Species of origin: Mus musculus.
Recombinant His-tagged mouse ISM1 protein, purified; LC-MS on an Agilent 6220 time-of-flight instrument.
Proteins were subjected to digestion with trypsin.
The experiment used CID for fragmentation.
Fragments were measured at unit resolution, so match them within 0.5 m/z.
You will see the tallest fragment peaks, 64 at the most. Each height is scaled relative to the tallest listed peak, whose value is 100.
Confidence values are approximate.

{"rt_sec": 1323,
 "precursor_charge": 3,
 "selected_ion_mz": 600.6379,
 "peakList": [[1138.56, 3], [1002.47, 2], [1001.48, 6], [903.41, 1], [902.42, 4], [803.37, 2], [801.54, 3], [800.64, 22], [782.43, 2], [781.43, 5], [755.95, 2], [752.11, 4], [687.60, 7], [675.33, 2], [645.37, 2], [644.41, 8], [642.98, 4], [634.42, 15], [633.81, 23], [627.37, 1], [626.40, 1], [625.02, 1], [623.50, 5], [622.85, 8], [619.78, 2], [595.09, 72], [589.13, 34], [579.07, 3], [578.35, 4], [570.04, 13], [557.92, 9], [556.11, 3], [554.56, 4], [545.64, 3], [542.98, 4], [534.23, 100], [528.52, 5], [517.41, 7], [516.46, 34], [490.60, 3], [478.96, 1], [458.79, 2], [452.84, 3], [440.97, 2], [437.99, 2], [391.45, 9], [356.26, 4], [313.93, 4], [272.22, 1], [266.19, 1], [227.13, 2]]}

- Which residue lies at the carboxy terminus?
  R, arginine.

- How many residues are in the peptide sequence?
  15 residues long.

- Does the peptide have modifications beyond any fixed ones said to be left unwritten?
  No, there is none to report.

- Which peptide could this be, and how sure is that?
  * EAPEEHQVVHQPFPR (confidence 90%)

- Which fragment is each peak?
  {"y6 2+": 391.45, "y7 2+": 440.97, "y8 2+": 490.60, "y4": 516.46, "y4 13C": 517.41, "y13 3+": 534.23, "y9 2+": 554.56, "b5": 556.11, "y14 3+": 557.92, "b10-H2O 2+": 570.04, "b10 2+": 579.07, "p-H2O 3+": 595.09, "y10 2+": 622.85, "b11-H2O 2+": 633.81, "b11 2+": 642.98, "y5": 644.41, "y5 13C": 645.37, "b6-H2O": 675.33, "y11 2+": 687.60, "y12 2+": 752.11, "y6": 781.43, "y6 13C": 782.43, "y13 2+": 800.64, "b8-H2O": 902.42, "b9-H2O": 1001.48, "b10-H2O": 1138.56}

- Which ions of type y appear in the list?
  y4, y5, y6, y7, y8, y9, y10, y11, y12, y13 and y14.

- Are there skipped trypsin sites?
  No.

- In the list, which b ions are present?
  b5, b10 and b11.